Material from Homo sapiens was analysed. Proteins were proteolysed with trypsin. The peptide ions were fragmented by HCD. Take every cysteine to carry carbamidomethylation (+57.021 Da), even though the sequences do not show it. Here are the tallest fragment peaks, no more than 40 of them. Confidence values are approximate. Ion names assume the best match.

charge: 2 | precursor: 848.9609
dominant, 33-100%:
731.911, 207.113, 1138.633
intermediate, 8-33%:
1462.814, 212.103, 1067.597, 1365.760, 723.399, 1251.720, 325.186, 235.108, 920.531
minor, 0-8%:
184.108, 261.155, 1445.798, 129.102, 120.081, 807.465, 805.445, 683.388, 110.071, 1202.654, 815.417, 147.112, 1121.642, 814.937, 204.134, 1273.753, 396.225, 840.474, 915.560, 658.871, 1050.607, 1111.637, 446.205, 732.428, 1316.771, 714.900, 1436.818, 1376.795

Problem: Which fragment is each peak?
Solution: 147.112 (y1 +K), 261.155 (y2 +N), 920.531 (y7), 1067.597 (y8 +F), 1138.633 (y9 +A), 1251.720 (y10 +L), 1365.760 (y11 +N), 683.388 (y11(2+)), 1462.814 (y12 +P), 731.911 (y12(2+)), 805.445 (y13(2+) +F), 235.108 (b2 +SF), 446.205 (b4 +PN), 129.102 (y1-H2O), 1445.798 (y12-NH3), 723.399 (y12-NH3(2+)), 207.113 (a2), 184.108 (internal PN-CO), 212.103 (internal PN), 325.186 (internal PNL), 396.225 (internal PNLA), 120.081 (imm(F))

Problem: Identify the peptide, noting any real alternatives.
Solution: SFPNLAFIRLNYNK [99%]